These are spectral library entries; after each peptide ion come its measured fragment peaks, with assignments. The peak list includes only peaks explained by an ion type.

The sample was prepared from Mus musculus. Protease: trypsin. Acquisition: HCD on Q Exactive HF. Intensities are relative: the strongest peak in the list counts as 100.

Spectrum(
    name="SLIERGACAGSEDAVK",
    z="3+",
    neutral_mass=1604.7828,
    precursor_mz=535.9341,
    ions=[(102.055,3,"imm. E"),(129.102,20,"y1-H2O"),(130.086,17,"y1-NH3"),(147.113,31,"y1"),(173.129,100,"a2"),(201.123,23,"b2"),(246.180,7,"y2"),(317.218,9,"y3"),(432.244,3,"y4"),(479.743,3,"b10 2+"),(561.289,5,"y5"),(582.281,4,"y12 2+"),(646.798,17,"y13 2+"),(648.319,4,"y6"),(694.337,4,"y14-H2O 2+"),(703.340,65,"y14 2+"),(727.409,2,"b7"),(758.366,3,"y8-H2O"),(776.381,4,"y8"),(830.415,4,"b8"),(879.385,3,"y9"),(958.475,3,"b10")]
)
Est. probability: 0.95

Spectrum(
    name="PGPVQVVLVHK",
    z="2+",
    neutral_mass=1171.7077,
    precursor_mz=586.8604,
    ions=[(101.071,23,"imm. Q"),(110.072,81,"imm. H"),(127.087,12,"a2"),(129.102,100,"y1-H2O"),(130.086,39,"y1-NH3"),(147.113,64,"y1"),(155.081,31,"b2"),(252.135,9,"b3"),(266.161,16,"y2-H2O"),(284.172,35,"y2"),(323.208,15,"a4"),(325.186,21,"PVQ internal"),(351.204,16,"b4"),(383.238,13,"y3"),(479.262,12,"b5"),(496.327,9,"y4"),(509.826,21,"y9 2+"),(523.321,9,"PVQVV internal"),(578.329,11,"b6"),(595.394,12,"y5"),(677.394,15,"b7"),(694.460,22,"y6"),(790.476,17,"b8"),(822.521,28,"y7"),(889.552,11,"b9"),(1075.657,14,"y10")]
)
Est. probability: 0.99

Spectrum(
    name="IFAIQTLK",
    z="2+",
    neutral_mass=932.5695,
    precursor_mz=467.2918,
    ions=[(101.072,8,"imm. Q"),(120.081,100,"imm. F"),(129.102,21,"y1-H2O"),(130.086,14,"y1-NH3"),(147.113,22,"y1"),(157.133,5,"AI-CO internal"),(185.129,5,"AI internal"),(187.144,3,"TL-CO internal"),(191.118,6,"FA-CO internal"),(197.128,6,"TL-H2O internal"),(212.101,10,"QT-H2O internal"),(215.139,5,"TL internal"),(219.113,5,"FA internal"),(230.112,4,"QT internal"),(233.165,90,"a2"),(242.150,5,"IQ internal"),(260.196,9,"y2"),(261.160,23,"b2"),(313.186,11,"AIQ internal"),(325.187,6,"IQT-H2O internal"),(332.195,8,"b3"),(343.197,4,"IQT internal"),(361.244,21,"y3"),(414.234,16,"AIQT internal"),(471.292,10,"y4-H2O"),(472.278,11,"y4-NH3"),(489.302,17,"y4"),(602.385,25,"y5"),(655.411,4,"y6-H2O"),(656.393,4,"y6-NH3"),(673.423,88,"y6"),(802.475,3,"y7-H2O"),(820.492,53,"y7")]
)
Est. probability: 0.99

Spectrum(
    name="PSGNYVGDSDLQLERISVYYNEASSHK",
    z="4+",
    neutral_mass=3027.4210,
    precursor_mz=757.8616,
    ions=[(101.071,8,"imm. Q"),(110.072,16,"imm. H"),(129.102,17,"y1-H2O"),(130.087,9,"y1-NH3"),(136.076,100,"imm. Y"),(147.113,18,"y1"),(157.097,11,"a2"),(185.092,6,"b2"),(284.172,8,"y2"),(328.161,42,"a4"),(356.155,10,"b4"),(458.237,11,"y4"),(491.227,6,"a5"),(502.190,10,"b5-NH3"),(519.219,22,"b5"),(529.272,22,"y5"),(601.264,6,"b6-NH3"),(618.287,11,"b6"),(640.309,6,"y6-H2O"),(658.315,15,"y6"),(772.358,23,"y7"),(841.924,9,"y14 2+"),(889.928,6,"y15-NH3 2+"),(898.445,20,"y15 2+"),(907.443,7,"b17-H2O 2+"),(907.942,11,"b17-NH3 2+"),(916.449,7,"b17 2+"),(916.957,13,"b17 2+ isotope"),(917.456,19,"b17 2+ 2nd isotope"),(935.418,17,"y8"),(956.981,26,"b18-H2O 2+"),(957.468,14,"b18-NH3 2+"),(962.479,12,"y16 2+"),(965.981,24,"b18 2+"),(992.394,19,"b10"),(1047.501,7,"b19 2+"),(1098.494,9,"y9"),(1206.082,12,"y21 2+")]
)
Est. probability: 0.99

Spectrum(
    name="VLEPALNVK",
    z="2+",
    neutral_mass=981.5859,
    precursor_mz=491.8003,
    ions=[(102.055,19,"imm. E"),(129.102,71,"y1-H2O"),(130.086,65,"y1-NH3"),(147.113,79,"y1"),(185.165,100,"a2"),(213.160,59,"b2"),(246.182,8,"y2"),(321.203,21,"y6 2+"),(360.224,15,"y3"),(396.224,11,"PALN internal"),(473.305,9,"y4"),(495.292,9,"PALNV internal"),(544.347,11,"y5"),(641.398,73,"y6"),(752.429,24,"y7-H2O"),(770.434,24,"y7"),(883.517,7,"y8")]
)
Est. probability: 0.99

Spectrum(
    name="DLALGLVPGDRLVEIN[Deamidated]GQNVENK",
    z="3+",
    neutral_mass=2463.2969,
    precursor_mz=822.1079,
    ions=[(102.055,6,"imm. E"),(129.103,28,"y1-H2O"),(130.086,10,"y1-NH3"),(143.118,4,"LG-CO internal"),(147.113,24,"y1"),(157.134,9,"LA-CO internal"),(171.113,9,"LG internal"),(185.129,6,"LA internal"),(201.123,48,"a2"),(229.118,85,"b2"),(242.151,6,"ALG internal"),(244.129,5,"y2-NH3"),(261.156,24,"y2"),(272.161,5,"a3"),(284.197,9,"LGL internal"),(286.141,5,"IN[Deamidated]G internal"),(300.155,84,"b3"),(355.234,6,"LALG internal"),(372.188,11,"y3-H2O"),(390.197,11,"y3"),(413.240,10,"b4"),(442.269,7,"a5"),(470.261,23,"b5"),(583.346,20,"b6"),(603.309,7,"y5"),(757.401,6,"y13 2+"),(788.387,23,"y7"),(816.428,6,"parent-NH3 3+"),(882.941,5,"y16-H2O 2+"),(883.444,17,"y16-NH3 2+"),(891.951,100,"y16 2+"),(941.485,35,"y17 2+"),(998.032,14,"y18 2+"),(1018.020,7,"y19-NH3 2+"),(1026.539,79,"y19 2+"),(1083.080,21,"y20 2+"),(1118.598,10,"y21 2+"),(1145.553,5,"y10")]
)
Est. probability: 0.98